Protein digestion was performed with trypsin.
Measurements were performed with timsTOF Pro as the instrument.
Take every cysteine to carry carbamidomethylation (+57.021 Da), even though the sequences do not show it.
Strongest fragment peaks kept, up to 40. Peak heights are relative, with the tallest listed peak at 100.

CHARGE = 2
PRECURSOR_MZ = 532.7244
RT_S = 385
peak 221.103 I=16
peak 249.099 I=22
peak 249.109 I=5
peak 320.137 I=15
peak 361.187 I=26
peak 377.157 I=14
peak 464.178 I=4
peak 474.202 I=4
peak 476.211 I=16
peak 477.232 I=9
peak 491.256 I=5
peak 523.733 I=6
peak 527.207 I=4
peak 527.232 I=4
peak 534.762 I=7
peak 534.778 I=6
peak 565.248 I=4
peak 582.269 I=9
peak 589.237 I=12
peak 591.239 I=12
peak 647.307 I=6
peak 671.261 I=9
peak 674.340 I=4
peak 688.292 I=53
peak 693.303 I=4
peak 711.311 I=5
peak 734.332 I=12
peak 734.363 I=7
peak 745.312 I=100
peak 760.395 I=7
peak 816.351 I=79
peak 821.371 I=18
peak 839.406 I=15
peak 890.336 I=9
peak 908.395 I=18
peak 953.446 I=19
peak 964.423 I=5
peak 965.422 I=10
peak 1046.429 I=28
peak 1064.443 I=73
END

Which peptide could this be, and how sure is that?
[-17.0265]-QHAGPDDADR
Confidence: 99%

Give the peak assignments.
y7 (745.312); y8 (816.351); parent (1064.443); y6 (688.292); y3 (361.187); b2 (249.099); y4 (476.211); a2 (221.103); b3 (320.137); b4 (377.157); y5 (591.239); b6 (589.237); y6-NH3 (671.261); b9 (890.336)